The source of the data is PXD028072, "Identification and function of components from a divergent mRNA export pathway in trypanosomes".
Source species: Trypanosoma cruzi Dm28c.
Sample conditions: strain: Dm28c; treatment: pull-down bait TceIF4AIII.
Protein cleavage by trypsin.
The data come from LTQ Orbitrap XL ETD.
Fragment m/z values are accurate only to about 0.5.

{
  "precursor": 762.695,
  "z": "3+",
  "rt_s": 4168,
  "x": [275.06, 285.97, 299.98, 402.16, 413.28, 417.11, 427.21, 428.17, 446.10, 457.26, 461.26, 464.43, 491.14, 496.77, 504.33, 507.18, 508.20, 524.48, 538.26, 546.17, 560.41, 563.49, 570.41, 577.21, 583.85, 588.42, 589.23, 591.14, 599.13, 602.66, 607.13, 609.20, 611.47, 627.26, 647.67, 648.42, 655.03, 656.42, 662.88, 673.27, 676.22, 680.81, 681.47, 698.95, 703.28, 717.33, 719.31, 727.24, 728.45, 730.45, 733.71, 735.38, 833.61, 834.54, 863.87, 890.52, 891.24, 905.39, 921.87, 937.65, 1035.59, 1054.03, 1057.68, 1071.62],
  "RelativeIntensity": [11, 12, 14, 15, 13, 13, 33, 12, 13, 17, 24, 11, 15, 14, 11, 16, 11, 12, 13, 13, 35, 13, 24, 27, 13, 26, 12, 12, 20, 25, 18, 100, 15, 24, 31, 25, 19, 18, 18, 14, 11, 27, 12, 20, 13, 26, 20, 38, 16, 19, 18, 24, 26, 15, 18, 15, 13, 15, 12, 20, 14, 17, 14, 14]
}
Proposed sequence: DGAGSATLSMAYAGAEWSNSVLK
Reliability: 90%
Molecular formula: C98H152N26O35S | Protein's organism: Trypanosoma cruzi | Observed mass: 2285.063 Da
Fragment ions: 727.24 is b16++ | 560.41 is y5+ or b7+ | 647.67 is y6+ | 833.61 is y7+ | 599.13 is b13++ | 662.88 is b15++ or y12++ | 834.54 is y7+ 13C | 1057.68 is y21++ | 563.49 is b12++